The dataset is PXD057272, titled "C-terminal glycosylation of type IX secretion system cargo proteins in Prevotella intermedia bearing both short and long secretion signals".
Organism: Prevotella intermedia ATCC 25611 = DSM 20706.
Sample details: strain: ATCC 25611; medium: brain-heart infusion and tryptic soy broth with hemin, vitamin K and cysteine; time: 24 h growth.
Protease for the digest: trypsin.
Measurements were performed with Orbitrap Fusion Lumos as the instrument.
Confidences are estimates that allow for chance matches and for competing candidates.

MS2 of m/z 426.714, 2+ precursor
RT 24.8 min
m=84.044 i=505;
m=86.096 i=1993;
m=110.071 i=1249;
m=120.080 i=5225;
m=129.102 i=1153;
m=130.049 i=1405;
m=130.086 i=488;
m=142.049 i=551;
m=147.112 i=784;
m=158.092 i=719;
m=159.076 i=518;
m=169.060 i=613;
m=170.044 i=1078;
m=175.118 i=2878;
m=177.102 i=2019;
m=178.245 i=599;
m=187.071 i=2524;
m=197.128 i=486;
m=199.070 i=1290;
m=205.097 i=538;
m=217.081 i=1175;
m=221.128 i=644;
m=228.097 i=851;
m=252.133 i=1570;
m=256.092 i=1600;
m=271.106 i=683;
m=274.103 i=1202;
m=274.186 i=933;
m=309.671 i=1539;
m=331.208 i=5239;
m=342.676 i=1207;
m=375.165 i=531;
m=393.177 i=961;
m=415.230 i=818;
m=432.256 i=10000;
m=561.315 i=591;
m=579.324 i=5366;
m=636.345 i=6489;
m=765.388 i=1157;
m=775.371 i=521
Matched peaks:
84.044,E-H2O immonium
120.080,F immonium
158.092,y1-NH3
159.076,internal-TG
169.060,internal-EG-H2O
175.118,y1
177.102,internal-GF-CO
187.071,internal-EG
199.070,b2-H2O
205.097,internal-GF
217.081,b2
256.092,b3-H2O
274.103,b3
274.186,y2
309.671,y6-H2O^2+
331.208,y3
415.230,y4-NH3
432.256,y4
561.315,y5-H2O
579.324,y5
636.345,y6
765.388,y7
First choice: SEGFTGVR
Match confidence: 0.99
Modified residues: none; Chemical formula: C36H57N11O13; Calculated mass: 851.4137 Da; Measured neutral mass: 851.413 Da